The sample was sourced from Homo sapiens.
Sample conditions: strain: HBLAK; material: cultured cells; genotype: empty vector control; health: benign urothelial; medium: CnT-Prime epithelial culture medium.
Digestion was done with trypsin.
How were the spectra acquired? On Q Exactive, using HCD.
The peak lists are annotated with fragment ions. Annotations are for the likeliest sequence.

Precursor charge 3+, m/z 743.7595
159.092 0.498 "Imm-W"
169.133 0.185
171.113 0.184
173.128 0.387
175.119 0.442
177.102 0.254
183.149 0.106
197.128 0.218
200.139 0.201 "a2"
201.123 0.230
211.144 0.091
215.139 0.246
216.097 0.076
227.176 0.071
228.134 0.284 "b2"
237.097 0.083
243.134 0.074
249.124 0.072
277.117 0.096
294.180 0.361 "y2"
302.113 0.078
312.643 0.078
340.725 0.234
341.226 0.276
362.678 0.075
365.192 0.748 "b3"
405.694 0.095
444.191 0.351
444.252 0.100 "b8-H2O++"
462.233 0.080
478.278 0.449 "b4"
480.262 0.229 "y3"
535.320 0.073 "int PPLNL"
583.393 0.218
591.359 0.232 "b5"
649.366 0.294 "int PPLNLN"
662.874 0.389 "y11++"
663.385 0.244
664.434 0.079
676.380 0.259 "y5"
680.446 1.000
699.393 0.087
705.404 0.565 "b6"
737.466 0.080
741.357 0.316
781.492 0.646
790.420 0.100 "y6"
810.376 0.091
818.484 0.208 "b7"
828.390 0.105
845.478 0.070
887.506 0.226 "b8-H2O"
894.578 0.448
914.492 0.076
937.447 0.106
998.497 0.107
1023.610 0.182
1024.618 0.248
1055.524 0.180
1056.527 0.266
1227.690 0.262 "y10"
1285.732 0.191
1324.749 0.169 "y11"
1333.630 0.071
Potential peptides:
  (cam)-VAHILNISPPLNLNPVWFK	leaning, 70%